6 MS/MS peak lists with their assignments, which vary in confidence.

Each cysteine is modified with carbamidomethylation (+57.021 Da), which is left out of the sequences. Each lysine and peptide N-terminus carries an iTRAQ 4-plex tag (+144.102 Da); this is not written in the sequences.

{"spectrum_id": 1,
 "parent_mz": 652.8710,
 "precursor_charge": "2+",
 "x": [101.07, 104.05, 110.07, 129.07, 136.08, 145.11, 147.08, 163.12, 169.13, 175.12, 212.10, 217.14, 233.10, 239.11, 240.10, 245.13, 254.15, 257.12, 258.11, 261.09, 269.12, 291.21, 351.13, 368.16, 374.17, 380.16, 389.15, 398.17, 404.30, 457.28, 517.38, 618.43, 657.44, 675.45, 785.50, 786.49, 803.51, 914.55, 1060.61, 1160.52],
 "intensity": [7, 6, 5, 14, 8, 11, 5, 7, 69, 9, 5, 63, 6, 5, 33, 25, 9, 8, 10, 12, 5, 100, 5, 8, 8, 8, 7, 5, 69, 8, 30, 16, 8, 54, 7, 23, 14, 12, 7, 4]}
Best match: no reliable match
Measured neutral mass: 1303.727 Da

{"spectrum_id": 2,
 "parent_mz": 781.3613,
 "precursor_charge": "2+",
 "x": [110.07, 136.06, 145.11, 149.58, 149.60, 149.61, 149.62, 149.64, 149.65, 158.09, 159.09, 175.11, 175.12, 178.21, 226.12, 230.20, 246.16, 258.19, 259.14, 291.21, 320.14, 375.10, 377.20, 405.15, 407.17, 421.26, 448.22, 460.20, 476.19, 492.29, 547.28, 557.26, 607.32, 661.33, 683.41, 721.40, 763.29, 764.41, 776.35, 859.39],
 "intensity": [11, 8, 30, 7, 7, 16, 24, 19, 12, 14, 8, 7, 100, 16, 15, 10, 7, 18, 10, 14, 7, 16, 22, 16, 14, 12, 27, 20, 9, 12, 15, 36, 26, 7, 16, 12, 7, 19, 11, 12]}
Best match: TSDVNDTQPPQSE
Match probability: 0.90
Monoisotopic mass: 1560.7025 Da; Precursor mass error: +3.5 ppm; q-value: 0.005; Measured neutral mass: 1560.708 Da; Stretches of unproven order: S2-D3, T7-Q8, P10-E13
Peak assignments: 145.11 whole tag | 246.16 b1 | 448.22 b3 | 460.20 y4 | 547.28 b4 | 557.26 y5 | 661.33 b5 | 776.35 b6 | 859.39 b7-H2O

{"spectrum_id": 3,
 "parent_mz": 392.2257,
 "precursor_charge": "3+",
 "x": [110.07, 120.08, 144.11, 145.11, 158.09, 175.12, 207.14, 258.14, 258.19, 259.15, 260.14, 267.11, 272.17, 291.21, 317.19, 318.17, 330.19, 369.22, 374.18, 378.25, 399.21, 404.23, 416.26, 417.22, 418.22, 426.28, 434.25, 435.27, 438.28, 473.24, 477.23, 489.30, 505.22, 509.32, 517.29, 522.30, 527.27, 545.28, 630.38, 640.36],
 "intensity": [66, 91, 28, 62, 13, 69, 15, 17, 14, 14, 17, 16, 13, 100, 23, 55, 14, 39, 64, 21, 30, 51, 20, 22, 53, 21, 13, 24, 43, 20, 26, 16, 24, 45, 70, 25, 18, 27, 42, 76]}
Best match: LCVYGFK
Match probability: 0.50
Runners-up: anything else (confidence 0.50)
Measured neutral mass: 1173.655 Da
Peak assignments: 120.08 imm(F) | 145.11 whole tag | 258.19 b1 | 291.21 y1 | 418.22 b2 | 438.28 y2 | 489.30 a3 | 517.29 b3

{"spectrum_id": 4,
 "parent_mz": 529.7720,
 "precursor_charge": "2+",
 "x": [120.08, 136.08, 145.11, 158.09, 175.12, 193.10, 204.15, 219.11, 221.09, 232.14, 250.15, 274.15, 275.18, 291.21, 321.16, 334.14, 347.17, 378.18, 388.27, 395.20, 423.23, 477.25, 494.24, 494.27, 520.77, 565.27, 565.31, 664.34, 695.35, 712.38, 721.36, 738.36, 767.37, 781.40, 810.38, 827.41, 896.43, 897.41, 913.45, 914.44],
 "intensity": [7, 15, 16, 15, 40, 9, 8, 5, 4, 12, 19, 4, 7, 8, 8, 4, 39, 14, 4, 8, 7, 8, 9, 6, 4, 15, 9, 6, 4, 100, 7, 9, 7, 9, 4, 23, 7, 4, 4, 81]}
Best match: FTQDTFR
Match probability: 0.50
Runners-up: anything else (confidence 0.50)
Measured neutral mass: 1057.529 Da
Peak assignments: 120.08 imm(F) | 145.11 whole tag | 158.09 y1-NH3 | 175.12 y1 | 423.23 y3 | 520.77 precursor-H2O²⁺ | 767.37 y6

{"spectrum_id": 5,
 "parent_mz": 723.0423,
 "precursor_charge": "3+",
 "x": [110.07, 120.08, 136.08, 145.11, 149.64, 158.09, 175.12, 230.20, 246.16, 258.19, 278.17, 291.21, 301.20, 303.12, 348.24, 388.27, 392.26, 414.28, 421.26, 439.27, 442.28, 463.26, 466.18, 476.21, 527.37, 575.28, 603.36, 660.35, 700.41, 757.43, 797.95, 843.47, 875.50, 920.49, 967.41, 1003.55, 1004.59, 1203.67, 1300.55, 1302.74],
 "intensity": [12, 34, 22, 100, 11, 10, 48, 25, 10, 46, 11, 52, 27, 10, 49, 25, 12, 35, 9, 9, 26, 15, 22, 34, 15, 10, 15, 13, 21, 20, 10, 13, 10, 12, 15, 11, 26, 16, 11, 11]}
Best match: no confident match
Measured neutral mass: 2166.105 Da

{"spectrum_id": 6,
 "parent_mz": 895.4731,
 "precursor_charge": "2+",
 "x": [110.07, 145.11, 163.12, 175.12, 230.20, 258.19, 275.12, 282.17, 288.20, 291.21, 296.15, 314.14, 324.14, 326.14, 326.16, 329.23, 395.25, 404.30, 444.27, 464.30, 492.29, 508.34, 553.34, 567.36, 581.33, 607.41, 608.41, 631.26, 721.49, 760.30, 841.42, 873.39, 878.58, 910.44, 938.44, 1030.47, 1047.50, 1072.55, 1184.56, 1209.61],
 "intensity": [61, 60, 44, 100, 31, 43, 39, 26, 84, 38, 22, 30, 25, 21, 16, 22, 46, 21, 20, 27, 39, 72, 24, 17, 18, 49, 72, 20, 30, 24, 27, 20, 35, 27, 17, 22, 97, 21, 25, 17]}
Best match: no peptide assigned
Measured neutral mass: 1788.932 Da

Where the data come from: The sample comes from Mus musculus. The sample: material: sperm; itraq mix: Cmtm4 knockout and wild type. Peptides were produced with trypsin as the protease. The measurements were made on Q Exactive.